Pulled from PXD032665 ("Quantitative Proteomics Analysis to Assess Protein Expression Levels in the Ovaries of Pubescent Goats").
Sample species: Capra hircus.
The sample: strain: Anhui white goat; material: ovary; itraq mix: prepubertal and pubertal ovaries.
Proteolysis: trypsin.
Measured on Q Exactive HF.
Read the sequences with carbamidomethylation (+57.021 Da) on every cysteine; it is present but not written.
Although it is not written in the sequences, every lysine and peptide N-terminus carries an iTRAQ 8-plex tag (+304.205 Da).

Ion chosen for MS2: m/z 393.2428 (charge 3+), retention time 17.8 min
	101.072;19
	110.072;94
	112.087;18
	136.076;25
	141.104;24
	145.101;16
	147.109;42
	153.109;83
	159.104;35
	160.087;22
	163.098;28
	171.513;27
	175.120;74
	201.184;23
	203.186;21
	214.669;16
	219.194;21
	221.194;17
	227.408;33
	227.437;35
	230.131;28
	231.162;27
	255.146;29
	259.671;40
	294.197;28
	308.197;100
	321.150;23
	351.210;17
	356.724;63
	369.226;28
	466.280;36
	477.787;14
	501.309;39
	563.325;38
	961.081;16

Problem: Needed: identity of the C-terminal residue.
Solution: Arginine, R.

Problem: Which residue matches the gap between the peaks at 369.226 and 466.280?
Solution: The peaks are 97.054 apart, matching proline (P) with residue mass 97.053.

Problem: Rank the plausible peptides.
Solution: RGPPPPPR
How sure: 99%

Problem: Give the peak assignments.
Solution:
175.120  y1
369.226  y3
466.280  y4
563.325  y5
231.162  b1++
259.671  b2++
308.197  b3++
356.724  b4++
255.146  y2-NH3
501.309  b2-NH3
112.087  immonium R-NH3